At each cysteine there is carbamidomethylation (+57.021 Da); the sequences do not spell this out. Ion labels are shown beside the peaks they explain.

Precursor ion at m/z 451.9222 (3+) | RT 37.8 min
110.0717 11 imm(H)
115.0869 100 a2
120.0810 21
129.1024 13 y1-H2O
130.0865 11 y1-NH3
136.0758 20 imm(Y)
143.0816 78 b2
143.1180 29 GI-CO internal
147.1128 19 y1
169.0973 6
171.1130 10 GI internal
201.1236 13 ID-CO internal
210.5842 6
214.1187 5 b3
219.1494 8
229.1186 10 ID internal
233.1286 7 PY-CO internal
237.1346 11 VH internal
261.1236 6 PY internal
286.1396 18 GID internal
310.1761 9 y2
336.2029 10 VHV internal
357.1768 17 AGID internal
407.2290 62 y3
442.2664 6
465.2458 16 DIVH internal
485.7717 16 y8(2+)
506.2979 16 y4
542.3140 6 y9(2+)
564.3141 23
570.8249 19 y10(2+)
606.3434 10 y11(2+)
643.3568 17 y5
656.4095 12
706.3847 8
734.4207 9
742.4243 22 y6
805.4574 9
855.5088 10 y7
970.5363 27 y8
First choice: AAAGIDIVHVPYK (confident, 99%)
PTMs: none | Elemental formula: C63H100N16O17 | Calculated monoisotopic mass: 1352.7452 Da | Error: -0.3 ppm | Intensity explained: 85% | Species: Cupriavidus necator | Measured neutral mass: 1352.745 Da | Order not fixed by the main ion series: none

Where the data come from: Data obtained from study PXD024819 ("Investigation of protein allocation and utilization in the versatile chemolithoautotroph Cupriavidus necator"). The sample derives from Cupriavidus necator H16. Bead-beating lysis in urea/TEAB, DTT reduction, chloroacetamide alkylation, Lys-C and trypsin digestion, SPE cleanup; nanoLC C18 (50 cm) 90 min gradient on Q Exactive HF, data-dependent top-8 acquisition, label-free. Recorded for this sample: strain: H16 (DSM 428); genome: GCA_000009285.2; material: whole cells; setting: chemostat steady state; medium: minimal medium, ammonium limitation (fructose carbon source); dilution rate: 0.25 per hour. Digestion protease: trypsin. Instrument: Q Exactive HF, HCD.